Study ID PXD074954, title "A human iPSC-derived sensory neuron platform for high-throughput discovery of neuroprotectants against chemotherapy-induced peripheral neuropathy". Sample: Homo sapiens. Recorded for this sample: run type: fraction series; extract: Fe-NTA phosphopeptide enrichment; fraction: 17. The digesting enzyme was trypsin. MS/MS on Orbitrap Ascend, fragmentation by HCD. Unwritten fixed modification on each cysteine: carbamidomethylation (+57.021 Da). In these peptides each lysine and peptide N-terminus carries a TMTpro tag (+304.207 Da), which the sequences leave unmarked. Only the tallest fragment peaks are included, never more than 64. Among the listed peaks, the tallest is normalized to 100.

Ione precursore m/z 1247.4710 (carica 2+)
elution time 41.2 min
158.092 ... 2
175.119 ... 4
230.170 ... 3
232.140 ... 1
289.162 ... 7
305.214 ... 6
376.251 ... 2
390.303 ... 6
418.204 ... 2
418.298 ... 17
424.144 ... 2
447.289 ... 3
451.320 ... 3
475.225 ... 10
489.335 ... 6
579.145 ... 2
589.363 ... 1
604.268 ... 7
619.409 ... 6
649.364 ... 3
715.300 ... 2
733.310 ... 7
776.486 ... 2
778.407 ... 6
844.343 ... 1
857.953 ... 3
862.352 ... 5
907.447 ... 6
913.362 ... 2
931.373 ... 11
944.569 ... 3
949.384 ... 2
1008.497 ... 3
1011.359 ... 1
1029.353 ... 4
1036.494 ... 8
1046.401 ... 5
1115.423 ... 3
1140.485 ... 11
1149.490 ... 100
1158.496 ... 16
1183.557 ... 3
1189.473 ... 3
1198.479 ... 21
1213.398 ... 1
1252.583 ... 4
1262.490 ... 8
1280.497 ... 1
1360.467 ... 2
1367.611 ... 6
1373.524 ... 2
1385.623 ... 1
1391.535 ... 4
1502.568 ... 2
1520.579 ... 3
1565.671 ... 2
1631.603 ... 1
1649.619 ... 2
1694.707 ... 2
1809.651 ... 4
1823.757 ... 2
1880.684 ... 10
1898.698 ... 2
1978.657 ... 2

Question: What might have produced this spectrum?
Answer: IACEEEFS[Phospho]DS[Phospho]EEEGEGGR (0.99)

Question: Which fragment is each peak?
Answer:
  158.092 y1-17
  175.119 y1
  232.140 y2
  289.162 y3
  305.214 cleaved tag
  390.303 a1
  418.204 y4
  418.298 b1
  475.225 y5
  489.335 b2
  604.268 y6
  649.364 b3
  715.300 y7-18
  733.310 y7
  778.407 b4
  844.343 y8-18
  862.352 y8
  907.447 b5
  931.373 y9-98
  1008.497 a6
  1029.353 y9
  1036.494 b6
  1046.401 y10-98
  1183.557 b7
  1198.479 precursor-98^2+
  1213.398 y11-98
  1252.583 b8-98
  1360.467 y12-98
  1367.611 b9-98
  1978.657 y17-98

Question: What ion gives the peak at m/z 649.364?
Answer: That's b3 at m/z 649.364, in other words the first 3 residues (IAC), charge 1+.

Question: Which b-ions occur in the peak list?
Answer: b1, b2, b3, b4, b5, b6 and b7.